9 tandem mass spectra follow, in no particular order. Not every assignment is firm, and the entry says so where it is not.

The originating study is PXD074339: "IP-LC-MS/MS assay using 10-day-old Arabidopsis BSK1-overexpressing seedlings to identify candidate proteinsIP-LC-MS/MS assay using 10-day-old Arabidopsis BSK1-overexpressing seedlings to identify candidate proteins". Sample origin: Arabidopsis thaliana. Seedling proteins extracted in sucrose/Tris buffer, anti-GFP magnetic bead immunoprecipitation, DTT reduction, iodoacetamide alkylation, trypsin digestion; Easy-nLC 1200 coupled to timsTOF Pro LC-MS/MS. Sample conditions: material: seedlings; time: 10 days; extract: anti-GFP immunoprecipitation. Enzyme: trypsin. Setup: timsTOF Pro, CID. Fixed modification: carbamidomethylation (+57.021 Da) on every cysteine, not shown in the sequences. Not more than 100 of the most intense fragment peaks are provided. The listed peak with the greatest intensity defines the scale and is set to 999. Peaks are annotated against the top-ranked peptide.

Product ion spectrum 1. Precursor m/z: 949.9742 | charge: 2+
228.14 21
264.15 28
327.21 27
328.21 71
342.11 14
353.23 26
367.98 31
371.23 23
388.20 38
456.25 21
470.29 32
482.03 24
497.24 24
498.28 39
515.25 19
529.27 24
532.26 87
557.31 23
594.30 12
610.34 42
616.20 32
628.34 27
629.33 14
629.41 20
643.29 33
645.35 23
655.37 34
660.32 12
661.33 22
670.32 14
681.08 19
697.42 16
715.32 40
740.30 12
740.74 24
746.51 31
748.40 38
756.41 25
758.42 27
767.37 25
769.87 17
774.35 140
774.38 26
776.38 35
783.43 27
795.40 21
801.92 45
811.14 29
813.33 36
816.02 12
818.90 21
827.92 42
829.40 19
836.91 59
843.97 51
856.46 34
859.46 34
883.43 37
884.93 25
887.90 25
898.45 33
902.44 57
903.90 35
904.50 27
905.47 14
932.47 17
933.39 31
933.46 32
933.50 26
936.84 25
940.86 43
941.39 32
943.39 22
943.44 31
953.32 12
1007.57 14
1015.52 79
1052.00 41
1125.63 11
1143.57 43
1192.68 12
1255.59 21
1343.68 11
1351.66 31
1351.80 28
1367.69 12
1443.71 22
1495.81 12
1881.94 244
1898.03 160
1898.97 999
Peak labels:
m/z 532.26: y4
m/z 660.32: y5
m/z 774.35: y6
m/z 902.44: y7
m/z 1015.52: y8
m/z 1143.57: y9
m/z 1443.71: y12
m/z 327.21: b3
m/z 456.25: b4
m/z 557.31: b5
m/z 628.34: b6
m/z 1125.63: b10
m/z 1367.69: b12
m/z 643.29: y5-17
m/z 827.92: y14-17^2
m/z 884.93: y15-17^2
m/z 610.34: b6-18
m/z 1898.97: precursor
Call: INVETAQQLQNQQDNR (high)

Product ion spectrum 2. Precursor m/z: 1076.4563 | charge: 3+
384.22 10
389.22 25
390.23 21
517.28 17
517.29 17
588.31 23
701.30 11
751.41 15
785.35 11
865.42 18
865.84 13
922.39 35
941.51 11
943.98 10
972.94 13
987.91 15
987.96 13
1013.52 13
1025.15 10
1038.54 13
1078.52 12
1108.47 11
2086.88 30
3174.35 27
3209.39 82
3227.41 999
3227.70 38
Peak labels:
m/z 389.22: y4
m/z 517.28: y5
m/z 588.31: y6
m/z 865.42: y8
m/z 865.84: b16^2
m/z 922.39: b17^2
Call: GSPRVEGDEDEDDVDDIENEFNYAQGANK (low)

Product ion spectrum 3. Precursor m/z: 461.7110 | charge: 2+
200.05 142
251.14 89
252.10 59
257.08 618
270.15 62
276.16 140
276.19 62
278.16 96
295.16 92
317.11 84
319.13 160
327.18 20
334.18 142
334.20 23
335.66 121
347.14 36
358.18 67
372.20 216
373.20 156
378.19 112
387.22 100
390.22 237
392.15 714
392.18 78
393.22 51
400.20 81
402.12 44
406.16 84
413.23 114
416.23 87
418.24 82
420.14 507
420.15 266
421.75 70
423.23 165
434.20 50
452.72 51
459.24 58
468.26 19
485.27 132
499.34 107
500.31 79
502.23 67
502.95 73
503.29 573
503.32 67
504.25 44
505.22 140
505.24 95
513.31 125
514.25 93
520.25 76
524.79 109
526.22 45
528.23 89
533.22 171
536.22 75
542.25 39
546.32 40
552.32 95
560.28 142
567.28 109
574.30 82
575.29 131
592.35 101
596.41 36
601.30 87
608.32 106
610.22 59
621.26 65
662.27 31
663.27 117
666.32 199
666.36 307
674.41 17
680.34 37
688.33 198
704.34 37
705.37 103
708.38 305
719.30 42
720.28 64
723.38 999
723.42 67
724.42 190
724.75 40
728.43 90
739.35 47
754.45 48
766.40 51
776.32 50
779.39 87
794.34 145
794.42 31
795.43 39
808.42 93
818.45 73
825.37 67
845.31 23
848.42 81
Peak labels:
m/z 503.29: y4
m/z 420.14: b3
m/z 533.22: b4
m/z 662.27: b5
m/z 776.32: b6
m/z 372.20: y3-18
m/z 485.27: y4-18
m/z 402.12: b3-18
m/z 392.15: a3
Call: MCQLENK (moderate)

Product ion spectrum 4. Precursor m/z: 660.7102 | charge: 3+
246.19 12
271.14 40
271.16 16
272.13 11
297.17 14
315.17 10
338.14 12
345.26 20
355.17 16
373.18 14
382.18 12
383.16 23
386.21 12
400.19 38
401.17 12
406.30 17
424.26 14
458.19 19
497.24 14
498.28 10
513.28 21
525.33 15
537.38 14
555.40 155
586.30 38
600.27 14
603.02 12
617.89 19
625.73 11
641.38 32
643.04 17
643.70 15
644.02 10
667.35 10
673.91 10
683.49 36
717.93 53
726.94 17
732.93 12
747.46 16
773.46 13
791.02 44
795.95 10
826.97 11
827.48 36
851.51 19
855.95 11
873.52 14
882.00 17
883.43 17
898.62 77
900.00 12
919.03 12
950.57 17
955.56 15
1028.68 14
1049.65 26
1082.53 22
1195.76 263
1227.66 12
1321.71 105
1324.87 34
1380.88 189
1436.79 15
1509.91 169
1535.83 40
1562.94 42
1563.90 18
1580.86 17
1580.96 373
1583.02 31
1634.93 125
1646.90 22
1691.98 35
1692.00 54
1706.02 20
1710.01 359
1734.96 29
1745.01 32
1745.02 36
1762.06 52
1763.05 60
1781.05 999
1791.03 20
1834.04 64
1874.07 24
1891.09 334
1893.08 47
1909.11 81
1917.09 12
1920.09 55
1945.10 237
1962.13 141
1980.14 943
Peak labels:
m/z 246.19: y2
m/z 345.26: y3
m/z 555.40: y5
m/z 683.49: y6
m/z 406.30: y7^2
m/z 898.62: y8
m/z 1195.76: y11
m/z 1380.88: y13
m/z 1509.91: y14
m/z 1580.96: y15
m/z 1710.01: y16
m/z 1781.05: y17
m/z 1909.11: y18
m/z 271.14: b3
m/z 400.19: b4
m/z 600.27: b6
m/z 1082.53: b11
m/z 1734.96: b17
m/z 1834.04: b18
m/z 1562.94: y15-18
m/z 1692.00: y16-18
m/z 1763.05: y17-18
m/z 1891.09: y18-18
m/z 383.16: b4-17
m/z 1980.14: precursor
m/z 272.13: AEA internal
m/z 315.17: EGK internal
m/z 386.21: AEGK internal
m/z 401.17: AEAE internal
m/z 513.28: PAESK internal
m/z 641.38: PAESKK internal
Call: AQAEAEGKPAESKKPIVVK (very high)

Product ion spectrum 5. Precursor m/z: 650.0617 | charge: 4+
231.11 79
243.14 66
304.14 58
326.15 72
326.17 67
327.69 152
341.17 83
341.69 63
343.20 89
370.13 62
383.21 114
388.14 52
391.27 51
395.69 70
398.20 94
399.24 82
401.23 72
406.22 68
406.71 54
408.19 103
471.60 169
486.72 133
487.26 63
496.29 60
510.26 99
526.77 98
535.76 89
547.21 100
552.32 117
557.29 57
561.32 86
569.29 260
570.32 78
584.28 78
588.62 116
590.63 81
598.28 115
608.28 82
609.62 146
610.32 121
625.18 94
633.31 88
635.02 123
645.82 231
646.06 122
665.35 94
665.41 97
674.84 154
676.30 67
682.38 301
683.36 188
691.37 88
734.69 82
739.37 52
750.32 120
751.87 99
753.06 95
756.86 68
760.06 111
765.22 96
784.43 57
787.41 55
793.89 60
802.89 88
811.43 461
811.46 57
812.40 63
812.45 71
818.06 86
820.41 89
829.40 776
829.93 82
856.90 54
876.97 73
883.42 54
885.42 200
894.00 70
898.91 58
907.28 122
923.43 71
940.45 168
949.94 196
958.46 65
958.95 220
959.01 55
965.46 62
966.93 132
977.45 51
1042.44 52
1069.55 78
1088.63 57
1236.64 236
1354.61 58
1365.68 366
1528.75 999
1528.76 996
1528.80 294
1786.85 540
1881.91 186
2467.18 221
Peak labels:
m/z 552.32: y4
m/z 665.41: y5
m/z 561.32: y9^2
m/z 1236.64: y10
m/z 1365.68: y11
m/z 683.36: y11^2
m/z 1528.75: y12
m/z 510.26: y12^3
m/z 829.40: y13^2
m/z 1786.85: y14
m/z 958.46: y15^2
m/z 569.29: b4
m/z 682.38: b5
m/z 341.69: b5^2
m/z 811.43: b6
m/z 406.22: b6^2
m/z 940.45: b7
m/z 966.93: b15^2
m/z 610.32: y10-17^2
m/z 674.84: y11-17^2
m/z 820.41: y13-18^2
m/z 885.42: y14-17^2
m/z 949.94: y15-17^2
m/z 326.17: b2-17
m/z 665.35: b5-17
m/z 923.43: b7-17
m/z 608.28: b9-17^2
m/z 645.82: precursor-17^4
m/z 388.14: EEE internal
m/z 496.29: RPEL internal
Call: WRPELEEEYEDREGNIYNKK (very high)

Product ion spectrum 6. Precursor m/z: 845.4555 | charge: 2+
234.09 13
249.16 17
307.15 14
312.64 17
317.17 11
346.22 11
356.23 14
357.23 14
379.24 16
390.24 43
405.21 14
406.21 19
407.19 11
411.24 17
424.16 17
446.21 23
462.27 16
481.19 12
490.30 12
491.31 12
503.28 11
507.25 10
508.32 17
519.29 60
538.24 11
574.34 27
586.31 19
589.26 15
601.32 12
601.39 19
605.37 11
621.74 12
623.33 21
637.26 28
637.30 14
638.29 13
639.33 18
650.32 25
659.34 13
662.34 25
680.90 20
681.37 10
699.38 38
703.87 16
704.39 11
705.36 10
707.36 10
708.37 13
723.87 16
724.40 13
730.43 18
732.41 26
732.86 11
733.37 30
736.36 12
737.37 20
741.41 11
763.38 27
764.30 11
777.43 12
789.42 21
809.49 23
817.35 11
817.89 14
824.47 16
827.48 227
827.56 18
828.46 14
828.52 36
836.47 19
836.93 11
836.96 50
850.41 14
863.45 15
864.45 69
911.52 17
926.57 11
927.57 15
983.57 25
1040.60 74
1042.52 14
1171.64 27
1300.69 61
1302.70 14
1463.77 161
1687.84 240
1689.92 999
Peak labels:
m/z 601.39: y5
m/z 730.43: y6
m/z 827.48: y7
m/z 926.57: y8
m/z 983.57: y9
m/z 1040.60: y10
m/z 1171.64: y11
m/z 586.31: y11^2
m/z 1300.69: y12
m/z 1463.77: y13
m/z 390.24: b3
m/z 519.29: b4
m/z 650.32: b5
m/z 863.45: b8
m/z 357.23: y3-17
m/z 723.87: y13-17^2
m/z 836.93: precursor-17^2
m/z 1689.92: precursor
Call: ILYEMGGVPENIARK (high)

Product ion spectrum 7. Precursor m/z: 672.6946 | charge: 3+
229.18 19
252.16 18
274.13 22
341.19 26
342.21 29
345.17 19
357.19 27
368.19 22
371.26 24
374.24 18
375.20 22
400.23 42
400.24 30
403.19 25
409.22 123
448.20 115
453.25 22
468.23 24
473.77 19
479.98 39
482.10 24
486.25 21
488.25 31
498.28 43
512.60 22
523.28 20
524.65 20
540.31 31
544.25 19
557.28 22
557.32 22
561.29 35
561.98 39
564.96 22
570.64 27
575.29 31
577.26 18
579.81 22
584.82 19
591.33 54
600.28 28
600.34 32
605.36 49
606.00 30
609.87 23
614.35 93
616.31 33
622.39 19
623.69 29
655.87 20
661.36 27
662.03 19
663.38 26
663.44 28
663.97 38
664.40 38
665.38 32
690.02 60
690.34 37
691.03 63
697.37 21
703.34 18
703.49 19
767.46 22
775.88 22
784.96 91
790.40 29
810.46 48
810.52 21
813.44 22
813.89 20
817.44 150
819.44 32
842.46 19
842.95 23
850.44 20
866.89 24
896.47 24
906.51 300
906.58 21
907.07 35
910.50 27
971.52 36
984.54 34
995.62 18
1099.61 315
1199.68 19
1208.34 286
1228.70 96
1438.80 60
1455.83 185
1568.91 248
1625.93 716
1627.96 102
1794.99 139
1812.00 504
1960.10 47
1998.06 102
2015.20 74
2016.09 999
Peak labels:
m/z 817.44: y7
m/z 409.22: y7^2
m/z 1099.61: y10
m/z 614.35: y11^2
m/z 1455.83: y13
m/z 1568.91: y14
m/z 784.96: y14^2
m/z 1625.93: y15
m/z 1812.00: y16
m/z 906.51: y16^2
m/z 448.20: b4
m/z 561.29: b5
m/z 690.34: b6
m/z 1199.68: b11
m/z 600.34: b11^2
m/z 341.19: y3-17
m/z 575.29: y5-17
m/z 703.34: y6-17
m/z 1438.80: y13-17
m/z 1794.99: y16-17
m/z 971.52: y17-17^2
m/z 342.21: LEV internal
Call: GFWGLEVKPGKPQAYNPK (high)

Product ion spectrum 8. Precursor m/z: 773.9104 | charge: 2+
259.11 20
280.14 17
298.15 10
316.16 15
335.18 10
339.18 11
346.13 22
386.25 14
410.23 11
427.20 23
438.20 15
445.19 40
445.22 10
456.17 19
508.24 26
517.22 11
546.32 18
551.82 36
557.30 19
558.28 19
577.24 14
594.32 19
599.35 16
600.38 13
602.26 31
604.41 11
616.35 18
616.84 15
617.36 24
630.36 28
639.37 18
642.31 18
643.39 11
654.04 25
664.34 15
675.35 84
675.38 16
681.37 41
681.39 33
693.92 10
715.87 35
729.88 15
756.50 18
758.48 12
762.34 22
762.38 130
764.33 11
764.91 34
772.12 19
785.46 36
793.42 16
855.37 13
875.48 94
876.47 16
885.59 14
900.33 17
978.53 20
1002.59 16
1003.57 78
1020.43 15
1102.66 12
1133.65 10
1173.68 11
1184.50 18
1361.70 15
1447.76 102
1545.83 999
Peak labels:
m/z 675.35: y6
m/z 762.38: y7
m/z 1003.57: y9
m/z 551.82: y10^2
m/z 1447.76: y13
m/z 785.46: b7
m/z 715.87: y13-17^2
m/z 764.91: precursor-18^2
m/z 346.13: SEE internal
Call: VSEEVKLSESNVAR (high)

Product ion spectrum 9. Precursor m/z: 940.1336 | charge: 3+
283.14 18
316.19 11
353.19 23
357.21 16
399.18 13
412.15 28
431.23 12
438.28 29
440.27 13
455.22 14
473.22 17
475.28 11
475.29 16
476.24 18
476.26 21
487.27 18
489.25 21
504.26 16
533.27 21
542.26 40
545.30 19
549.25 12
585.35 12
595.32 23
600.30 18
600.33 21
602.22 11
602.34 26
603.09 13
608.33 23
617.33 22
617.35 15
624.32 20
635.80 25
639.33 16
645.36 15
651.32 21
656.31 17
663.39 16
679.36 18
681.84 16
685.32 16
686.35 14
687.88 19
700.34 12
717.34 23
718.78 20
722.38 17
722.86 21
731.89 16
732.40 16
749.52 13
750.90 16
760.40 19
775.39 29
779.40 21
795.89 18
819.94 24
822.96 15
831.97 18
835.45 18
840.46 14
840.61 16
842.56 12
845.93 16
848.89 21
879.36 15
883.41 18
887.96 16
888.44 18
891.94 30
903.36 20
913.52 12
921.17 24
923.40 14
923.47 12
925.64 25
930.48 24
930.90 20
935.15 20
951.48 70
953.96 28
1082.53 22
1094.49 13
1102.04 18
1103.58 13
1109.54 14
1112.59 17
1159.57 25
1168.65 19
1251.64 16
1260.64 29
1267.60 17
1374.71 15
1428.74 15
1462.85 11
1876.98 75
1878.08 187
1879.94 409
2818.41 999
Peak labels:
m/z 545.30: y5
m/z 602.34: y6
m/z 717.34: y7
m/z 951.48: y9
m/z 476.24: y9^2
m/z 779.40: y15^2
m/z 617.33: b6
m/z 913.52: b9
m/z 1374.71: b14
m/z 687.88: b14^2
m/z 700.34: y7-17
m/z 679.36: b14-17^2
m/z 722.38: b15-18^2
m/z 722.86: b15-17^2
m/z 750.90: b16-18^2
m/z 2818.41: precursor
Call: SVLTTDPAKGGAYLSGFAMPHDGAGEIR (low)